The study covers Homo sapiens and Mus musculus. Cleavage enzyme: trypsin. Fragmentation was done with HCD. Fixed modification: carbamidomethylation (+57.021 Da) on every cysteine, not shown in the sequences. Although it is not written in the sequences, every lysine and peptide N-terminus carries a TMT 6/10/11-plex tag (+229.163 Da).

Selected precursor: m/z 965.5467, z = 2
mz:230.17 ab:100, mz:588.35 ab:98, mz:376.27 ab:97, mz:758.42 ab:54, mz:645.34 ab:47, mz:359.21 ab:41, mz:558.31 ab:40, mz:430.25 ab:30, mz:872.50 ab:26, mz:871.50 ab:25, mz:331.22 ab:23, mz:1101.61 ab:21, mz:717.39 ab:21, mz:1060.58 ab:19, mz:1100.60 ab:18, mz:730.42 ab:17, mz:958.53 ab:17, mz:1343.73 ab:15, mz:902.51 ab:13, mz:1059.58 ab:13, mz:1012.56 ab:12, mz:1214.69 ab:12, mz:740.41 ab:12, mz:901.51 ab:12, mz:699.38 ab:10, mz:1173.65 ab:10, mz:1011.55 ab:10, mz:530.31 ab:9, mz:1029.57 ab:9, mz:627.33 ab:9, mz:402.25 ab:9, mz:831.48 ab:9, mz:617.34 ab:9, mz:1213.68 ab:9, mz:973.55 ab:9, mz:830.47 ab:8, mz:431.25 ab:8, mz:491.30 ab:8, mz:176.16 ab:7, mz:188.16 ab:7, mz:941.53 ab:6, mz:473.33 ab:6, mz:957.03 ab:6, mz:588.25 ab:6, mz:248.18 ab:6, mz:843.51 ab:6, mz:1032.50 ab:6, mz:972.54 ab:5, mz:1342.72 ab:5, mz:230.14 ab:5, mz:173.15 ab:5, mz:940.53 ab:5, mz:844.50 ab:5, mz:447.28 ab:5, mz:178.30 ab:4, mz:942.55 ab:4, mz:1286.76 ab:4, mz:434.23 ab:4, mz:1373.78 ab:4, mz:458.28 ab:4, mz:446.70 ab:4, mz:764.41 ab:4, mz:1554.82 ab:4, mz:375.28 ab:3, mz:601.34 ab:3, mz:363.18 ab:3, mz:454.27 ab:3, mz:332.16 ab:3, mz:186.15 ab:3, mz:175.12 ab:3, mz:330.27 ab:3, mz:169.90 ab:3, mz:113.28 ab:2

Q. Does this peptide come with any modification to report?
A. None to report.

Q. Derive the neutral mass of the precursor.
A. Taking the proton mass 1.00728 off the m/z and then multiplying by 2 gives 1929.079 Da.

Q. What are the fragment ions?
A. 376.27: y1, 491.30: y2, 588.35: y3, 717.39: y4, 830.47: y5, 901.51: y6, 972.54: y7, 1059.58: y8, 359.21: b1, 430.25: b2, 558.31: b3, 645.34: b4, 758.42: b5, 871.50: b6, 958.53: b7, 1029.57: b8, 1100.60: b9, 1213.68: b10, 1342.72: b11, 1554.82: b13, 699.38: y4-H2O, 627.33: b4-H2O, 740.41: b5-H2O, 940.53: b7-H2O, 941.53: b7-NH3, 1011.55: b8-H2O, 1012.56: b8-NH3, 331.22: a1, 402.25: a2, 530.31: a3, 617.34: a4, 730.42: a5, 957.03: precursor-NH3²⁺, 230.17: tag ion, 872.50: b6+i, 902.51: y6+i, 1101.61: b9+i, 1214.69: b10+i

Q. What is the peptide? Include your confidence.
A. EAQSLISAAIEPDK
How sure: 0.99
Also possible: n/a

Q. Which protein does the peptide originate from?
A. Serine/arginine-rich splicing factor 11 (SRSF11, Q05519, Homo sapiens), residues 228 to 241 (other genes whose proteins hold it: 1).